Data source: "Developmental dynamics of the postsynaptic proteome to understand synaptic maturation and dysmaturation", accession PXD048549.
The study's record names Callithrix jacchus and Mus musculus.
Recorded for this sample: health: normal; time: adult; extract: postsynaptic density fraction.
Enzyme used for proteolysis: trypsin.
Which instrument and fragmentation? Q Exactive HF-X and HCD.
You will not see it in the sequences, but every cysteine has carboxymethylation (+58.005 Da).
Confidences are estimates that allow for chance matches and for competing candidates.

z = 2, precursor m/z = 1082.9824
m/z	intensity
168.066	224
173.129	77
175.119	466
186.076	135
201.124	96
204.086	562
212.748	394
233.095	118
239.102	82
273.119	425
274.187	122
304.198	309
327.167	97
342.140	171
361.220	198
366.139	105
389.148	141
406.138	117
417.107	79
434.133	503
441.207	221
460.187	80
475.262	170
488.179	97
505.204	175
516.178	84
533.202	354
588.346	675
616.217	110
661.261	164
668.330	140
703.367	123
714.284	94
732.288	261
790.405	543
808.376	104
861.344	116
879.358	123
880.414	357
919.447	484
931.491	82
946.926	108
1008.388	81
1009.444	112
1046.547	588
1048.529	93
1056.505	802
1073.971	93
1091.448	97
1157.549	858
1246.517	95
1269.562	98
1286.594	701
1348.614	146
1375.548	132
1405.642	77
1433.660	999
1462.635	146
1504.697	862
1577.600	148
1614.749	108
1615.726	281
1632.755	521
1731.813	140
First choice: SGQCVQAFETHESDINSVR
Certainty: confident, 99%
Chemical formula: C88H137N27O35S
Error: +0.5 ppm
Matched intensity: 69%
Bonds covered: 16 of 18
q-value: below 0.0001
Source protein: Guanine nucleotide-binding protein subunit beta-5 (GNB5, A0A2R8PDI1)
Position in protein: 270-288
Protein's organism: Callithrix jacchus
Neutral mass: 2163.950 Da
Order not fixed by the main ion series: S1-Q3
Ions assigned: y12 at 1433.660; y13 at 1504.697; y10 at 1157.549; y9 at 1056.505; y11 at 1286.594; y5 at 588.346; y7 at 790.405; y14 at 1632.755; b4 at 434.133; y8 at 919.447; y1 at 175.119; b3 at 273.119; b5 at 533.202; y14-NH3 at 1615.726; y3 at 361.220; a5 at 505.204; y4 at 475.262; b6 at 661.261; b14 at 1577.600; int(QCV) at 389.148; y15 at 1731.813; b12 at 1375.548; y6 at 703.367; b8 at 879.358; y2 at 274.187; a4 at 406.138; y16(2+) at 946.926; y14-H2O at 1614.749; y14-NH3(2+) at 808.376; y11-NH3 at 1269.562; b10-H2O at 1091.448; b11 at 1246.517; b7-H2O at 714.284; precursor-H2O(2+) at 1073.971; b5-NH3 at 516.178; int(CVQA) at 460.187; b4-NH3 at 417.107